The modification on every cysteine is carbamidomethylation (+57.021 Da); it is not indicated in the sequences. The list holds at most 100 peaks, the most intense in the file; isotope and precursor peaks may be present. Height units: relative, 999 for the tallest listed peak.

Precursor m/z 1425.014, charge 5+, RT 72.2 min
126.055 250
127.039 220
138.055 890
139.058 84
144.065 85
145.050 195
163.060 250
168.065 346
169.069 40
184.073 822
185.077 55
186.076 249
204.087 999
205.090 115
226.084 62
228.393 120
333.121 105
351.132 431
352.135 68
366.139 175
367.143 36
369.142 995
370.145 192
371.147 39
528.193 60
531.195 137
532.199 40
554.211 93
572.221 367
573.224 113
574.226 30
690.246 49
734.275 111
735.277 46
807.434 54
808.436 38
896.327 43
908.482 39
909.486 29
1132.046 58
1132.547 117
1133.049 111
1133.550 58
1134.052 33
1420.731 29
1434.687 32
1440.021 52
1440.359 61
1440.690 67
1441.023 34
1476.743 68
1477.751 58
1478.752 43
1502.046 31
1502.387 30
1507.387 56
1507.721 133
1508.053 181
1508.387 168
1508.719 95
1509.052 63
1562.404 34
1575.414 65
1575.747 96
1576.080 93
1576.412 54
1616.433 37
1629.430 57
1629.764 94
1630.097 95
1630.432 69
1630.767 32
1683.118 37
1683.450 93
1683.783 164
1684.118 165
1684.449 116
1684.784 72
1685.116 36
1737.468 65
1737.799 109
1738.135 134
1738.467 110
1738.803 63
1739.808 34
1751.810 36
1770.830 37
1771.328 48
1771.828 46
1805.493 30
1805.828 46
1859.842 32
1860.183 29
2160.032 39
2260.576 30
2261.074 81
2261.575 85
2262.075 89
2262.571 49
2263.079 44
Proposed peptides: unassigned
Observed mass: 7120.034 Da

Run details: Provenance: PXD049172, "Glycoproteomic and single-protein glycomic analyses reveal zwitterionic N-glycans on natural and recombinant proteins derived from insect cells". The study covers Spodoptera frugiperda and Trichoplusia ni. The sample: strain: Sf9; material: whole cell lysate; medium: IPL-41 medium without additives; time: 4 days; extract: tryptic glycopeptides, IP-HILIC enriched; fraction: IP-HILIC fraction 35. The digestion used trypsin. Instrument used: Orbitrap Exploris 480.